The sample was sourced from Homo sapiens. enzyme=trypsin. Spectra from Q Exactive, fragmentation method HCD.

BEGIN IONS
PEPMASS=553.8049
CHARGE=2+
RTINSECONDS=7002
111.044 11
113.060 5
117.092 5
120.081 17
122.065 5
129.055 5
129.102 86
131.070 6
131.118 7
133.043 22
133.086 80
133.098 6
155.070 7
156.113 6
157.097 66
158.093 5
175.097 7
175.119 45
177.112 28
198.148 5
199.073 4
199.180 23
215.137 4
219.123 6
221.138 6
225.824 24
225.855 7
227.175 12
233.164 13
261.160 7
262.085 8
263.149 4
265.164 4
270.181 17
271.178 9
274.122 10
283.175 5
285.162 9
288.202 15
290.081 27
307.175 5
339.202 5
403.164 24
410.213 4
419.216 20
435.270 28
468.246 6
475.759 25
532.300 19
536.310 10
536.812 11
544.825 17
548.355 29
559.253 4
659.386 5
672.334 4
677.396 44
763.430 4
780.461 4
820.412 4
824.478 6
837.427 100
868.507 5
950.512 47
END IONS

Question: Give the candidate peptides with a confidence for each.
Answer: [Carbamyl]-LLC[Carbamidomethyl]ELFIR (confidence 0.90)

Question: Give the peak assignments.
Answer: 120.081 = F immonium, 129.102 = a1, 133.043 = C(cam) immonium, 157.097 = b1, 158.093 = y1-NH3, 175.119 = y1, 233.164 = LF-CO internal, 261.160 = LF internal, 262.085 = C[Carbamidomethyl]E-CO internal, 270.181 = b2, 271.178 = y2-NH3, 274.122 = LC[Carbamidomethyl] internal, 288.202 = y2, 290.081 = C[Carbamidomethyl]E internal, 339.202 = y5++, 403.164 = LC[Carbamidomethyl]E internal, 410.213 = y6-H2O++, 419.216 = y6++, 435.270 = y3, 475.759 = y7++, 548.355 = y4, 559.253 = b4, 659.386 = y5-H2O, 672.334 = b5, 677.396 = y5, 837.427 = y6, 950.512 = y7